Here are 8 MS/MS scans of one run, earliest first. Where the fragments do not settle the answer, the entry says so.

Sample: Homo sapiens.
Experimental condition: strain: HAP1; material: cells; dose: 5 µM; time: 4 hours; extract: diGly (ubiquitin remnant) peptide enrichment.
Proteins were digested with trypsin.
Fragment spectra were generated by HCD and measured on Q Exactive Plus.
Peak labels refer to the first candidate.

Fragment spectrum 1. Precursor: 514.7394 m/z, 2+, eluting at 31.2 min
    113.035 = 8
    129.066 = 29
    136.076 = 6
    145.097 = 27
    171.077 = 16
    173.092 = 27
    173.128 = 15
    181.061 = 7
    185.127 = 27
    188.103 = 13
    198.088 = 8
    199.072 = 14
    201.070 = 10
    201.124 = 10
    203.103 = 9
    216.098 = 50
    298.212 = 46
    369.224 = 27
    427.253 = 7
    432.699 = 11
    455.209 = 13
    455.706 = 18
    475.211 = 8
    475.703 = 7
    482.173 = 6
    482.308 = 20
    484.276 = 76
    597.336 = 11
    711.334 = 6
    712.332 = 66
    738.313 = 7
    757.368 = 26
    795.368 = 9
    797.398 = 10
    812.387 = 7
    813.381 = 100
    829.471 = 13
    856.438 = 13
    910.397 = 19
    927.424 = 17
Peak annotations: {"813.381": "y6", "484.276": "y4", "712.332": "y5", "216.098": "b2", "298.212": "y2", "185.127": "y1", "910.397": "y7-NH3", "455.706": "y7-NH3²⁺", "927.424": "y7", "199.072": "b2-NH3", "188.103": "a2", "455.209": "y7-H2O²⁺", "795.368": "y6-H2O", "198.088": "b2-H2O", "427.253": "y3"}
Candidate: TNTC[+125.0477]GELR[+10.0083]
Match confidence: very likely

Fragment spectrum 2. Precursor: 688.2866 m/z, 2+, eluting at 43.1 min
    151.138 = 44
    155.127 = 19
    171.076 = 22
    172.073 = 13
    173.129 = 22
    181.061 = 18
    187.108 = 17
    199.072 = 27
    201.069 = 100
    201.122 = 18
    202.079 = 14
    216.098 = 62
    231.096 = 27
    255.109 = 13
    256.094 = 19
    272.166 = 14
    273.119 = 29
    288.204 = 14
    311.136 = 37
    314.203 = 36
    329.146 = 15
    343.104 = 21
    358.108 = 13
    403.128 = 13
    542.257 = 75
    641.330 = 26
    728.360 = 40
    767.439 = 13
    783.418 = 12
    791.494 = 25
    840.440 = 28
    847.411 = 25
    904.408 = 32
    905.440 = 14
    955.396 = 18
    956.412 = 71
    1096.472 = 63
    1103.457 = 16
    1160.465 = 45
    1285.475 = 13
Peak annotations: {"542.257": "y3", "956.412": "y6", "1096.472": "y8-CH4SO", "216.098": "b2", "1160.465": "y8", "151.138": "y1", "728.360": "y5", "314.203": "y2", "273.119": "b3", "199.072": "b2-NH3", "641.330": "y4", "256.094": "b3-NH3", "187.108": "SV internal", "1103.457": "y7", "172.073": "NG internal", "255.109": "b3-H2O", "403.128": "b4-NH3"}
Candidate: TNGM[+15.9949]C[+125.0477]SVC[+125.0477]YK[+4.0251]
Match confidence: very likely

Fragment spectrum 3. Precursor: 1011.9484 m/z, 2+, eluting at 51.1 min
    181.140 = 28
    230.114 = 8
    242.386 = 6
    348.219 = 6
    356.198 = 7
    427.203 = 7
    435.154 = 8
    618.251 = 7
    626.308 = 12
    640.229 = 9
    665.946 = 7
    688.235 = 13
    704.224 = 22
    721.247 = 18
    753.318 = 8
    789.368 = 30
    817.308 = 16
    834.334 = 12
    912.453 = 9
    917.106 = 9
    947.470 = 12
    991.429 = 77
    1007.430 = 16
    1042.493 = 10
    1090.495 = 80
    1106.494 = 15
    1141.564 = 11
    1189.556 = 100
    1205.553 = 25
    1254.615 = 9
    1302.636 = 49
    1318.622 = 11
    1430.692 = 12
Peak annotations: {"1189.556": "y10", "1090.495": "y9", "991.429": "y8", "1302.636": "y11", "789.368": "y6", "181.140": "y1", "704.224": "b6-NH3", "721.247": "b6", "817.308": "b7-NH3", "834.334": "b7", "1430.692": "y12", "626.308": "y5", "427.203": "y3"}
Candidate: TDM(ox)DNQIVVSDYAQMDR(+6)
Match confidence: near certain

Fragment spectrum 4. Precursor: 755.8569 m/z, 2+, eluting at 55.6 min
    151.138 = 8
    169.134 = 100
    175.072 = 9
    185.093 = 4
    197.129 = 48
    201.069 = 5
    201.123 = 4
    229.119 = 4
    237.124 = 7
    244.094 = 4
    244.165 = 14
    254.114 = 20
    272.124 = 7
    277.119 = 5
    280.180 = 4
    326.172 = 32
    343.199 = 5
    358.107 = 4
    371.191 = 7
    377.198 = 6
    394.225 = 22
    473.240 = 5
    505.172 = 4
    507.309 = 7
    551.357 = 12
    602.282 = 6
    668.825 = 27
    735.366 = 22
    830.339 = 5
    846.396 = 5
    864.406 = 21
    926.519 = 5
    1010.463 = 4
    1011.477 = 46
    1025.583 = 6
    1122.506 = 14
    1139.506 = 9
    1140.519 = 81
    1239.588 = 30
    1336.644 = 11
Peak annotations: {"169.134": "PV-CO internal", "1140.519": "y8", "197.129": "PV internal", "1011.477": "y7", "326.172": "PVE internal", "1239.588": "y9", "668.825": "y10²⁺", "735.366": "y5", "394.225": "y3", "864.406": "y6", "254.114": "b3-H2O", "1122.506": "y8-H2O", "1336.644": "y10", "175.072": "b2", "151.138": "y1", "507.309": "y4", "371.191": "b4", "272.124": "b3", "377.198": "y3-NH3", "602.282": "PVEFE internal", "343.199": "a4", "277.119": "EF internal", "473.240": "PVEF internal", "846.396": "y6-H2O", "830.339": "PVEFEC[+125.0477] internal", "185.093": "SP internal", "280.180": "y2", "505.172": "FEC[+125.0477] internal", "201.123": "VE-CO internal", "229.119": "VE internal", "244.094": "NE internal", "358.107": "EC[+125.0477] internal"}
Candidate: SSPVEFEC[+125.0477]INEK[+4.0251]
Match confidence: very likely

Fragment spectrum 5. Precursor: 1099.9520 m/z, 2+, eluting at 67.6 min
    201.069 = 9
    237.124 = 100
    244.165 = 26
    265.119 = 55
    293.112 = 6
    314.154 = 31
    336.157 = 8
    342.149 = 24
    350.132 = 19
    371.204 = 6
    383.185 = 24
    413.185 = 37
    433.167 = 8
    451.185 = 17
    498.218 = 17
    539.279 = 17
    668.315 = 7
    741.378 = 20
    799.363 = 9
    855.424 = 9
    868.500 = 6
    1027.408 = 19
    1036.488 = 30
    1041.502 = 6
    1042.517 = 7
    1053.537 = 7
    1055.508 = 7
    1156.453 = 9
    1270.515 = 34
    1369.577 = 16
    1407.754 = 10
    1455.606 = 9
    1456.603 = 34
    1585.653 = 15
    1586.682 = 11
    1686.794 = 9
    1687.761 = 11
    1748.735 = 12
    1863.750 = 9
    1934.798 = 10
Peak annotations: {"237.124": "a2", "265.119": "b2", "1456.603": "y11", "1270.515": "y9", "383.185": "y2", "1027.408": "y7", "539.279": "y4", "451.185": "b4", "1369.577": "y10", "1585.653": "y12", "1748.735": "y13", "1934.798": "y15", "799.363": "y6", "1156.453": "y8", "1863.750": "y14", "336.157": "b3", "433.167": "b4-H2O", "668.315": "y5", "293.112": "YE internal"}
Candidate: TYADYESVNEC[+125.0477]MEGVC[+125.0477]K[+8.0142]
Match confidence: very likely

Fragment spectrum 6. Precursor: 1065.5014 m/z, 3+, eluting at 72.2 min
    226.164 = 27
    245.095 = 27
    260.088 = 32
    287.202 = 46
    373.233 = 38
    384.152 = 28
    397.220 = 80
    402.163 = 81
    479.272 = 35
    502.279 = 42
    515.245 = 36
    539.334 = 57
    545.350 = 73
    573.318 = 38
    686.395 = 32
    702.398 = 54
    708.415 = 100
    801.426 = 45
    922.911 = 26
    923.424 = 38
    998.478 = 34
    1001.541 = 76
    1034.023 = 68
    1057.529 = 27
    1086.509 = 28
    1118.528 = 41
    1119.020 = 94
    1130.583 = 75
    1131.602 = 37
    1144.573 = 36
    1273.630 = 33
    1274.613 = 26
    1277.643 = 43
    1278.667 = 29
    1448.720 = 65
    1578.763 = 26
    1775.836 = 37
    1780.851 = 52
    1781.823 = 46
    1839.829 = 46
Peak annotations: {"402.163": "b5", "539.334": "y5", "702.398": "y6", "515.245": "b6", "260.088": "b3", "384.152": "b5-H2O"}
Candidate: SGDAAIVDMVPGK[+114.0429]PM[+15.9949]C[+125.0477]VESFSDYPPLGR at M+1
Match confidence: long shot
Alternatives: SGDAAIVDM[+15.9949]VPGK[+114.0429]PMC[+125.0477]VESFSDYPPLGR at M+1 - long shot

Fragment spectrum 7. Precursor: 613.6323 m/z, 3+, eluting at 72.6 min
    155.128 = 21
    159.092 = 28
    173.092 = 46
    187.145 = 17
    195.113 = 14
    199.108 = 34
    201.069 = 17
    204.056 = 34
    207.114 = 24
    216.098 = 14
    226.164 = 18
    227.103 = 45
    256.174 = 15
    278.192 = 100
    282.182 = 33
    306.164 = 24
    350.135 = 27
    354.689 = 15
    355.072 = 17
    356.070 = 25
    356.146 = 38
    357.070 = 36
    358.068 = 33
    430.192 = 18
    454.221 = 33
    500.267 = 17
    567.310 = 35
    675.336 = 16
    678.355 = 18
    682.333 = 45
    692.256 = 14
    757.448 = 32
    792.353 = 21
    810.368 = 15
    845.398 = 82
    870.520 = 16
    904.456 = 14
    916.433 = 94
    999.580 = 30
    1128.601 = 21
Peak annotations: {"916.433": "y7", "845.398": "y6", "173.092": "b2", "682.333": "y5", "567.310": "y4", "454.221": "y3", "350.135": "AYD internal", "155.128": "y1", "792.353": "b8-H2O", "226.164": "y2", "430.192": "b5-H2O", "810.368": "b8"}
Candidate: TASTSFTNIAYDLC[+125.0477]AK[+8.0142]
Match confidence: very likely

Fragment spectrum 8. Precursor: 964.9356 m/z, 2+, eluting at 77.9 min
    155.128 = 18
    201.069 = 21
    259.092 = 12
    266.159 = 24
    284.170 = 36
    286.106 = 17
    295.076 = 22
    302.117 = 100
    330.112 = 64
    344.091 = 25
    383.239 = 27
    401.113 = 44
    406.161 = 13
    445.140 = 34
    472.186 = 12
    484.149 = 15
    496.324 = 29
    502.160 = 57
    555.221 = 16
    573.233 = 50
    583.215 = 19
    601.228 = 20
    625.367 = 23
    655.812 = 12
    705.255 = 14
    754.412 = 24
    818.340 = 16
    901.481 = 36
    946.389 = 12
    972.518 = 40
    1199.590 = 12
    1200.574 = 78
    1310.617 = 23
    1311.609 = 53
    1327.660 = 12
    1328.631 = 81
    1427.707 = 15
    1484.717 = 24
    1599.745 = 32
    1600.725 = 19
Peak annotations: {"302.117": "a2", "1328.631": "y10", "1200.574": "y9", "330.112": "b2", "502.160": "b4", "1311.609": "y10-NH3", "573.233": "a5", "401.113": "C[+125.0477]DG internal", "972.518": "y8", "284.170": "y2", "901.481": "y7", "445.140": "b3", "1599.745": "y13", "496.324": "y4", "383.239": "y3", "344.091": "C[+125.0477]D internal", "754.412": "y6", "1484.717": "y12", "266.159": "y2-H2O", "625.367": "y5", "1310.617": "y10-H2O", "601.228": "b5", "583.215": "b5-H2O", "155.128": "y1", "484.149": "b4-H2O", "1427.707": "y11", "406.161": "FEE internal", "655.812": "y10-H2O²⁺", "259.092": "EE internal"}
Candidate: TC[+125.0477]DGVQC[+125.0477]AFEELVEK[+8.0142]
Match confidence: very likely